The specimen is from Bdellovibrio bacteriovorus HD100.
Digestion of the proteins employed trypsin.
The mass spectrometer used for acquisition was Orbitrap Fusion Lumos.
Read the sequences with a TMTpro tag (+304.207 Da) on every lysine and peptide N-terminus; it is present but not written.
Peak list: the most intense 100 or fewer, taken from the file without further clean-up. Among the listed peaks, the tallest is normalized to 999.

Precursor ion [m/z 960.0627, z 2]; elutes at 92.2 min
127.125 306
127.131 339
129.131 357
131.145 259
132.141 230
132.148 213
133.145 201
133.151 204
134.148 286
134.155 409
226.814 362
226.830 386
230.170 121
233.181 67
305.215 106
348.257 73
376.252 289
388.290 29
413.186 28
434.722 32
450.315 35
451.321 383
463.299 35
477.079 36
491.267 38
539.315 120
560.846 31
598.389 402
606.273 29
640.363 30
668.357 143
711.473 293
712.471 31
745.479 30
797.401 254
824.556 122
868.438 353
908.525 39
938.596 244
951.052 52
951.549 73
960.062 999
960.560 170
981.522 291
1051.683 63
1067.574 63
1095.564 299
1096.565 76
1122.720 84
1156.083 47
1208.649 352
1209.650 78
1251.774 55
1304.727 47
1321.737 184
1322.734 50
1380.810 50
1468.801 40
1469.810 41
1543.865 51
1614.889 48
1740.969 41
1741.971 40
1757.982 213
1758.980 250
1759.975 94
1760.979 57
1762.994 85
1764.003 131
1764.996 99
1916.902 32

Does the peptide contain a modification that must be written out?
The answer is no.

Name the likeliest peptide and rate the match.
AYEEALNLLFK
Match probability: 99%

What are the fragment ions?
451.32 [y1+] | 598.39 [y2+] | 711.47 [y3+] | 824.56 [y4+] | 938.60 [y5+] | 1051.68 [y6+] | 1122.72 [y7+] | 1251.77 [y8+] | 1380.81 [y9+] | 1543.87 [y10+] | 376.25 [b1+] | 539.32 [b2+] | 668.36 [b3+] | 797.40 [b4+] | 868.44 [b5+] | 981.52 [b6+] | 1095.56 [b7+] | 1208.65 [b8+] | 1321.74 [b9+] | 1468.80 [b10+] | 348.26 [a1+] | 640.36 [a3+] | 1067.57 [a7+] | 951.05 [prec-H2O++] | 951.55 [prec-NH3++] | 960.06 [prec++] | 305.22 [cleaved tag] | 127.13 [reporter ion] | 127.13 [reporter ion] | 129.13 [reporter ion] | 131.15 [reporter ion] | 132.14 [reporter ion] | 132.15 [reporter ion] | 133.15 [reporter ion] | 133.15 [reporter ion] | 134.15 [reporter ion] | 134.16 [reporter ion] | 712.47 [y3+ isotope] | 960.56 [prec++ isotope] | 1096.57 [b7+ isotope] | 1209.65 [b8+ isotope] | 1322.73 [b9+ isotope] | 1469.81 [b10+ isotope]

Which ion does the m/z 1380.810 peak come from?
The signal at m/z 1380.810 is annotated y9+: the last 9 residues (EEALNLLFK), charge 1+.

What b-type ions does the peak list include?
b1, b2, b3, b4, b5, b6, b7, b8, b9 and b10.